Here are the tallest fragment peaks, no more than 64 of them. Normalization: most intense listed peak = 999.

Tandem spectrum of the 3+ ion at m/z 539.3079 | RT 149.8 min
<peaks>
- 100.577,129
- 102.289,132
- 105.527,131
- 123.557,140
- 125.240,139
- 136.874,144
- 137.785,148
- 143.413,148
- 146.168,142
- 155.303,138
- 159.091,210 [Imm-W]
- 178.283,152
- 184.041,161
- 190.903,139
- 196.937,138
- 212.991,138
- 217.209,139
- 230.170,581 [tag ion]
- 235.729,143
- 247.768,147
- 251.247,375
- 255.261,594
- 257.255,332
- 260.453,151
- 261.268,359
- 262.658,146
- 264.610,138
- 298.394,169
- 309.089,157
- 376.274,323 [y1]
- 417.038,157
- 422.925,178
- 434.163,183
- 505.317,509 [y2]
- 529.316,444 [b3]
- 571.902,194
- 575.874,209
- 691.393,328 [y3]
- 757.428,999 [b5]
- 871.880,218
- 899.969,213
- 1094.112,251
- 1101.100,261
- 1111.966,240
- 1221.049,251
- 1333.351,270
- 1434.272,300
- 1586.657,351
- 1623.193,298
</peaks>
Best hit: (+229.16)-EGLLDPAWEK(+229.16) (prob. 80%)
Precursor neutral mass: 1614.902 Da

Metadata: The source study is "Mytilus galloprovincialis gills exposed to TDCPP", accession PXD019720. The sample derives from Mytilus galloprovincialis. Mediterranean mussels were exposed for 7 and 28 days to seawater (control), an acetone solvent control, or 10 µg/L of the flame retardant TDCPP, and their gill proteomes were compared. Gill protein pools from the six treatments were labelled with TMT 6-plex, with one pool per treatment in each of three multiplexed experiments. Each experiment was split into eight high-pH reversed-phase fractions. The sample: run type: fraction series; material: gills; mixed conditions: control, solvent control (acetone) and TDCPP 10 µg/L at 7 and 28 days; extract: high pH reversed-phase peptide fraction; fraction: fraction 4. Proteins were digested with trypsin. Acquisition instrument: LTQ Orbitrap Elite.